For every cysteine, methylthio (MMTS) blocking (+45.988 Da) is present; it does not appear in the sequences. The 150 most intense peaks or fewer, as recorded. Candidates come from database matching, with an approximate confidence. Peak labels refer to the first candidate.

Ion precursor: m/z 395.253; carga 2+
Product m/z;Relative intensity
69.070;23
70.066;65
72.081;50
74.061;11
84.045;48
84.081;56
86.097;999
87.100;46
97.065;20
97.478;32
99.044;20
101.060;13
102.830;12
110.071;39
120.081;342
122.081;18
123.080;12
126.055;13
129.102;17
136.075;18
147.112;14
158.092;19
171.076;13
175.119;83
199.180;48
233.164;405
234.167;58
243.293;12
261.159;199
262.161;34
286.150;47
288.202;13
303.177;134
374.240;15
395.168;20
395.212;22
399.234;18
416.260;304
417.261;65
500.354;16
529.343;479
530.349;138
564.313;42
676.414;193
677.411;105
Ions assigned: 175.119: y1, 303.177: y3, 416.260: y4, 529.343: y5, 676.414: y6, 261.159: b2, 374.240: b3, 158.092: y1-NH3, 286.150: y3-NH3, 399.234: y4-NH3, 233.164: a2, 86.097: Imm-L/I, 120.081: Imm-F, 87.100: Imm-L/I 13C, 234.167: a2 13C, 262.161: b2 13C, 417.261: y4 13C, 530.349: y5 13C, 677.411: y6 13C
Call: IFILGAR
Confidence: 0.99
Modifications: none
Chemical formula: C38H64N10O8
Bond coverage: 5 of 6
Protein match: Protein MSS51, mitochondrial (MSS51, P32335)
Residues: 244-250
Species: Saccharomyces cerevisiae
Precursor neutral mass: 788.491 Da
Residues whose order the peaks leave open: G5-A6

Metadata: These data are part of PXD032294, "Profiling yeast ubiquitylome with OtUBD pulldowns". This one is from Saccharomyces cerevisiae. The sample: material: whole cell lysate, affinity pulldown eluate; medium: YPD; time: mid-exponential phase. Enzymatic digestion was performed using trypsin. The mass spectrometer used for acquisition was Q Exactive.